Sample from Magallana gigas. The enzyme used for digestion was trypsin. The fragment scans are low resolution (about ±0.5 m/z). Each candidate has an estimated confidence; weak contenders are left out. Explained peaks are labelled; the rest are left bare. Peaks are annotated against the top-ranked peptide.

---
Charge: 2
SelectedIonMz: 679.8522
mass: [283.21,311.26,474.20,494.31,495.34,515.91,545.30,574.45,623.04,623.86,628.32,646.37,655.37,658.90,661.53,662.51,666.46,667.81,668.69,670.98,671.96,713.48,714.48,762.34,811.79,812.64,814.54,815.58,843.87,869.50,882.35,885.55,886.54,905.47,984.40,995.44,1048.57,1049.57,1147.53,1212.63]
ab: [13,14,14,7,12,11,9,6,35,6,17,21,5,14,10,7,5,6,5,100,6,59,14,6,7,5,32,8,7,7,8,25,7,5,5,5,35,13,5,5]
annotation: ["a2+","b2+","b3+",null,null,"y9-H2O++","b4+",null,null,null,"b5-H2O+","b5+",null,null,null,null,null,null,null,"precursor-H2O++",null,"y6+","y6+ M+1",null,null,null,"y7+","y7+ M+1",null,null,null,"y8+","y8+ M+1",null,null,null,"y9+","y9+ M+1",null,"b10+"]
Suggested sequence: FYYATPDIIQK (confidence 0.99)
Modifications: none; Formula: C66H95N13O18; Precursor error: -1.4 ppm; Explained intensity: 69%; Bond coverage: 5 of 10